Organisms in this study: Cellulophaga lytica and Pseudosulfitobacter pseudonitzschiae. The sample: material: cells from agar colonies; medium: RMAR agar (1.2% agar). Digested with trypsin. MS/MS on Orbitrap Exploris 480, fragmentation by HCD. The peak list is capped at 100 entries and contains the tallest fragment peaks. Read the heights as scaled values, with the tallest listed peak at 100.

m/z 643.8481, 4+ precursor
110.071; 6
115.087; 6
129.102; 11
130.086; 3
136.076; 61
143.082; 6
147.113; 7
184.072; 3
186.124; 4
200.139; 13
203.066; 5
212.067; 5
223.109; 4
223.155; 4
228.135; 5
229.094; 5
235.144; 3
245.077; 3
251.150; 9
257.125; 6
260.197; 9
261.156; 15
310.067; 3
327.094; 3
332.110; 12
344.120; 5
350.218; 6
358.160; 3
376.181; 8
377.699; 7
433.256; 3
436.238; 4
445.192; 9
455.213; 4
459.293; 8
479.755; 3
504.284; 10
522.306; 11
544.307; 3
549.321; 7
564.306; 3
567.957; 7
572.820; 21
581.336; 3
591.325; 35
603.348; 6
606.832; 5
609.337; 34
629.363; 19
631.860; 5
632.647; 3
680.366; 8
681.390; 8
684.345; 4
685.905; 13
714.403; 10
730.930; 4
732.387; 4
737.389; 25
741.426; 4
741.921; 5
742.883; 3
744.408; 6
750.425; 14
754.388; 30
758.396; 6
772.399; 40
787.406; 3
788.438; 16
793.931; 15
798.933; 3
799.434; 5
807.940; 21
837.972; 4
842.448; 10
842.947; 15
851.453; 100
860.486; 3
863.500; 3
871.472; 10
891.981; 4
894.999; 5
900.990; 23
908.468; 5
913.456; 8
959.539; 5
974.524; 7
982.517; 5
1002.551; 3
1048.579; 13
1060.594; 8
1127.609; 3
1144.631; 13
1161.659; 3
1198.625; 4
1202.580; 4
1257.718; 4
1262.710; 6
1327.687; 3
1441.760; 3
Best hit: HLVTASYVSDELLGLNKEVKDNK (99%)
Monoisotopic mass: 2571.3544 Da
Intensity explained: 71%
Bonds covered: 20 of 22
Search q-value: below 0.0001
Source protein: Saccharopine dehydrogenase (NADP(+), L-lysine-forming) (Celly_0913, F0RDJ7)
Position in protein: 97-119
Observed mass: 2571.363 Da
Peak annotations: 147.113 [y1] | 261.156 [y2] | 376.181 [y3] | 504.284 [y4] | 603.348 [y5] | 732.387 [y6] | 860.486 [y7] | 974.524 [y8] | 544.307 [y9++] | 1144.631 [y10] | 572.820 [y10++] | 1257.718 [y11] | 629.363 [y11++] | 685.905 [y12++] | 750.425 [y13++] | 807.940 [y14++] | 851.453 [y15++] | 900.990 [y16++] | 982.517 [y17++] | 251.150 [b2] | 350.218 [b3] | 522.306 [b5] | 609.337 [b6] | 772.399 [b7] | 871.472 [b8] | 436.238 [b8++] | 479.755 [b9++] | 1202.580 [b11] | 129.102 [y1-H2O] | 130.086 [y1-NH3] | 1127.609 [y10-NH3] | 564.306 [y10-NH3++] | 741.426 [y13-H2O++] | 741.921 [y13-NH3++] | 798.933 [y14-H2O++] | 799.434 [y14-NH3++] | 842.448 [y15-H2O++] | 842.947 [y15-NH3++] | 891.981 [y16-H2O++] | 433.256 [b4-H2O] | 591.325 [b6-H2O] | 754.388 [b7-H2O] | 377.699 [b7-H2O++] | 223.155 [a2] | 744.408 [a7] | 200.139 [internal-LN-CO] | 203.066 [internal-SD] | 228.135 [internal-LN] | 245.077 [internal-DE] | 332.110 [internal-SDE] | 358.160 [internal-DEL] | 445.192 [internal-SDEL] | 110.071 [imm(H)] | 136.076 [imm(Y)]
Probably co-isolated: AANVDVVTIGQYLQPSKK [z=3] - 143.082 [b2] | 257.125 [b3] | 459.293 [y4] | 863.500 [y7] | 1048.579 [y9] | 1161.659 [y10] | 1262.710 [y11]